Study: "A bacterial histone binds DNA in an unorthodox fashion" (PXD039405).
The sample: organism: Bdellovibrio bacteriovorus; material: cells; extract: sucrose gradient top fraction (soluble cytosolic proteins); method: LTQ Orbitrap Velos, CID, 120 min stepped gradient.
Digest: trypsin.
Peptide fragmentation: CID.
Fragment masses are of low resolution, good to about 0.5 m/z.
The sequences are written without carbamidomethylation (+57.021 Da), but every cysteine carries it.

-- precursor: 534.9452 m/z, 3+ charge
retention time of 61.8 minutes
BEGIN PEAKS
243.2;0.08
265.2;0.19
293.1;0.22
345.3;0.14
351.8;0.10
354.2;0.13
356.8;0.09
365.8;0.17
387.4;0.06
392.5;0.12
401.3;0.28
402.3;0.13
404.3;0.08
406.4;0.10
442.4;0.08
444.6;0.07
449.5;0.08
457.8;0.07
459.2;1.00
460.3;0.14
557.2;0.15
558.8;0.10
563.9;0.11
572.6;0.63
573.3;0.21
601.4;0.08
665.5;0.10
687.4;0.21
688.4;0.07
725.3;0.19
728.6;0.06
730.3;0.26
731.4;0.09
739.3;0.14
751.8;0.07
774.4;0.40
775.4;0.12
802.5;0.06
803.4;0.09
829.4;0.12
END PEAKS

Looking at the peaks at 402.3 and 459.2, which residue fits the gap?
The step is 56.9; glycine (G) has residue mass 57.0 and matches it.

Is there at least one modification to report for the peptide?
None.

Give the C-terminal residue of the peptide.
The residue is arginine (R).

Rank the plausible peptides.
KYHDSVVSDLGQVR
Conf.: 99%

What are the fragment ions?
y3 +QVR: 402.3
y4 +G: 459.2
y6 +DL: 687.4
y7 +S: 774.4
b6: 730.3
b6++: 365.8
b7 +V: 829.4
b11++: 601.4
b12++ +Q: 665.5
b7-H2O++: 406.4
b10-H2O++: 563.9
a3 or b11+++: 401.3
b10++ or y5: 572.6
y4 isotope: 460.3
y6 isotope: 688.4
b6 isotope: 731.4
y7 isotope: 775.4

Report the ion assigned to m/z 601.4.
m/z 601.4 represents b11++, namely the first 11 residues (KYHDSVVSDLG), charge 2+.